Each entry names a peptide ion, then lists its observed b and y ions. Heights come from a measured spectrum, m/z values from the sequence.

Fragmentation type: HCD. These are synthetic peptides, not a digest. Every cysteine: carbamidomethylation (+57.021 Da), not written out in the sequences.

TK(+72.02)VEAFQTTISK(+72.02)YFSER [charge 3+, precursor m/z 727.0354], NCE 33
175.119 16 y1
201.123 9 b3^2
302.171 33 b2
304.162 7 y2
351.166 1 y5^2
374.697 6 b6^2
391.194 20 y3
401.239 15 b3
438.727 6 b7^2
451.224 7 y6^2
489.251 3 b8^2
494.740 2 y7^2
530.282 8 b4
538.262 25 y4
551.282 1 y8^2
596.316 1 b10^2
601.319 32 b5
701.325 47 y5
748.388 17 b6
876.446 8 b7
901.441 23 y6
977.494 3 b8
988.473 100 y7
1101.557 32 y8
1202.605 18 y9
1303.653 14 y10
1431.711 1 y11

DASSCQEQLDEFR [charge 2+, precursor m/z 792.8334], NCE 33
175.119 55 y1
187.071 64 b2
274.103 19 b3
322.187 63 y2
451.230 64 y3
566.257 75 y4
612.769 5 y9^2
679.341 66 y5
807.400 87 y6
936.442 100 y7
1064.501 75 y8
1224.531 60 y9
1311.563 43 y10
1398.595 19 y11

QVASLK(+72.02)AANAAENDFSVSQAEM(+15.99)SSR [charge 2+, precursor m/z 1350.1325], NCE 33
175.119 72 y1
228.134 63 b2
299.171 59 b3
696.298 53 y6
911.389 100 y8
1097.489 62 y10
1473.627 55 y13

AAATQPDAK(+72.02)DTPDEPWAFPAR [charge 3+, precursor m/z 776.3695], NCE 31
143.081 36 b2
172.108 3 y3^2
175.119 61 y1
214.119 18 b3
245.642 2 y4^2
246.156 5 y2
315.166 22 b4
343.209 68 y3
374.200 2 y6^2
422.727 35 y7^2
443.225 18 b5
487.248 4 y8^2
490.277 38 y4
540.278 1 b6
561.314 53 y5
593.288 24 y10^2
620.296 1 b12^2
643.812 1 y11^2
701.325 8 y12^2
726.342 15 b8
742.331 2 b14^2
747.394 31 y6
844.446 100 y7
883.897 3 b16^2
926.458 10 b9
942.942 4 y16^2
973.489 15 y8
992.950 5 b18^2
1041.485 3 b10
1088.516 15 y9
1142.532 18 b11
1185.569 29 y10
1286.616 5 y11
1401.643 6 y12
1483.655 2 b14

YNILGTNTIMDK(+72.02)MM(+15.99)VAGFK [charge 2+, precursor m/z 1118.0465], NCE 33
147.113 6 y1
278.114 100 b2
294.181 3 y2
351.203 11 y3
391.198 31 b3
422.240 13 y4
521.308 6 y5
668.344 5 y6
799.384 5 y7
999.500 9 y8
1114.527 11 y9
1245.568 18 y10
1358.652 7 y11
1459.699 4 y12
1573.742 3 y13
1674.790 3 y14
1731.811 6 y15

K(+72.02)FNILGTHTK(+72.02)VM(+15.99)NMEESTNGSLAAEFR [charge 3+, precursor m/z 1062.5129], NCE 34
175.119 44 y1
226.119 7 y3^2
322.187 62 y2
348.192 61 b2
451.230 27 y3
462.235 100 b3
522.267 35 y4
575.319 38 b4
593.304 41 y5
641.307 11 y12^2
642.851 6 b10^2
688.403 7 b5
692.385 5 b11^2
706.388 25 y6
793.420 26 y7
822.924 5 b13^2
850.442 71 y8
888.445 9 b14^2
964.485 81 y9
983.531 8 b8
1065.532 62 y10
1084.579 14 b9
1152.564 92 y11
1281.607 58 y12
1284.695 20 b10
1383.763 28 b11
1410.650 55 y13
1530.798 7 b12
1541.690 13 y14
1655.733 12 y15

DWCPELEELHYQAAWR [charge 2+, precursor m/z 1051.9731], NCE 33
175.119 100 y1
302.114 63 b2
361.198 22 y2
462.144 31 b3
559.197 39 b4
794.394 49 y6
931.453 59 y7
1044.537 29 y8
1173.580 43 y9
1302.623 33 y10
1415.707 33 y11
1641.802 47 y13